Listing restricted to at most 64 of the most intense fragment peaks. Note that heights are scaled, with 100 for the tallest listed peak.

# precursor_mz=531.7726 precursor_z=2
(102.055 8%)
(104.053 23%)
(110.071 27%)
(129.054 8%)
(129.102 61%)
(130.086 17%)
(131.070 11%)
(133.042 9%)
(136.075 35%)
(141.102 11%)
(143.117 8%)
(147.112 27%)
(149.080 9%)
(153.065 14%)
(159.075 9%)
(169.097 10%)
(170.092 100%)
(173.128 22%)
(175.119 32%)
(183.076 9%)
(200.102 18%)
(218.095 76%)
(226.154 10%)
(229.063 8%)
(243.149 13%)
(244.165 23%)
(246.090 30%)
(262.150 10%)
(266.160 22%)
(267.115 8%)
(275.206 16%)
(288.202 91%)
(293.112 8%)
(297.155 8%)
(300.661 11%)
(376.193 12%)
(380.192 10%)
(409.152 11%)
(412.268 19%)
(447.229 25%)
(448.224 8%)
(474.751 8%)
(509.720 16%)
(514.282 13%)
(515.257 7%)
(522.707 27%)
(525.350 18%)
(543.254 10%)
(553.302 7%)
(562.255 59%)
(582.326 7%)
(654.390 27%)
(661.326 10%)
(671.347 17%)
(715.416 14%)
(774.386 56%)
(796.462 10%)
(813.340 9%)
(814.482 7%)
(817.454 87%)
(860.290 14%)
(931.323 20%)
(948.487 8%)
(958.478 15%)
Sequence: NMYELHKK - very strong, 99%
Molecular formula: C47H75N13O13S
Precursor error: -2.0 ppm
Cleavages seen: 7 of 7
Protein match: Eukaryotic translation initiation factor 3 subunit F (Eif3f, Q9DCH4)
Observed mass: 1061.531 Da
Order not fixed by the main ion series: none
Ion assignments: 102.055 [imm. E], 104.053 [imm. M], 110.071 [imm. H], 129.102 [y1-H2O], 130.086 [y1-NH3], 136.075 [imm. Y], 147.112 [y1], 218.095 [a2], 229.063 [b2-NH3], 246.090 [b2], 275.206 [y2], 380.192 [internal-ELH], 409.152 [b3], 412.268 [y3], 474.751 [y7 2+], 525.350 [y4], 543.254 [internal-YELH], 654.390 [y5], 817.454 [y6], 948.487 [y7]

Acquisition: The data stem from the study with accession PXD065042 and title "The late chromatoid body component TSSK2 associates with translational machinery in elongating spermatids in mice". Source species: Mus musculus. Sample conditions: strain: C57BL/6; material: testis lysate; treatment: anti-TSSK2 immunoprecipitation; extract: co-immunoprecipitation on Protein G beads. Proteins were cut into peptides with trypsin. These are HCD spectra acquired on Q Exactive HF.